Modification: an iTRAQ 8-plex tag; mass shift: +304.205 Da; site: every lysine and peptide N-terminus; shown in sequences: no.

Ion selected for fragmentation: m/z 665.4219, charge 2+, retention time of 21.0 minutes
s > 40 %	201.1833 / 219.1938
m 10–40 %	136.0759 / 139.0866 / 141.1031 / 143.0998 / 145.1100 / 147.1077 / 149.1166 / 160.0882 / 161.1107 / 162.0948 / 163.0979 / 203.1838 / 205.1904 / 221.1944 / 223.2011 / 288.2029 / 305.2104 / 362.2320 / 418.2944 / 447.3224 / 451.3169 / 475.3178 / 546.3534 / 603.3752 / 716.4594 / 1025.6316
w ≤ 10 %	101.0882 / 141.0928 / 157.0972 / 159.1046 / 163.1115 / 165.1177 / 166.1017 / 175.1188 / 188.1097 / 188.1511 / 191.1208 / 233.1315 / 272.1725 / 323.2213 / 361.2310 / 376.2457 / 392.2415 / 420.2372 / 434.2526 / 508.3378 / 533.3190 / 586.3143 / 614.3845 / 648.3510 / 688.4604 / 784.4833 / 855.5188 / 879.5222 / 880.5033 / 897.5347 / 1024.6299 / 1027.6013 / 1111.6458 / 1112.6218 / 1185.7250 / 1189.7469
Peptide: GIAGLYK - 99%
Calculated monoisotopic mass: 1328.8277 Da; Precursor mass error: +1.1 ppm; Intensity explained: 25%; From protein: Mitochondrial glutamate carrier 1 (A0A3Q1FAF4); Residues: 171-177; Protein's organism: Acanthochromis polyacanthus; Measured neutral mass: 1328.829 Da
Fragment annotation:
136.0759	imm. Y
305.2104	intact tag
362.2320	b1
447.3224	a2
451.3169	y1
475.3178	b2
546.3534	b3
603.3752	b4
614.3845	y2
688.4604	a5
716.4594	b5
784.4833	y4
855.5188	y5
879.5222	b6

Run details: The sample derives from Acanthochromis polyacanthus. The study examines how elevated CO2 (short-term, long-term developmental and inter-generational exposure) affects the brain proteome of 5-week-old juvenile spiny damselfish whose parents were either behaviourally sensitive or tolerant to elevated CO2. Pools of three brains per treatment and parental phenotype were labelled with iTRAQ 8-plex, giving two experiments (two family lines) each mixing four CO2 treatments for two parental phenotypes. Digestion protease: trypsin. Run on Q Exactive HF.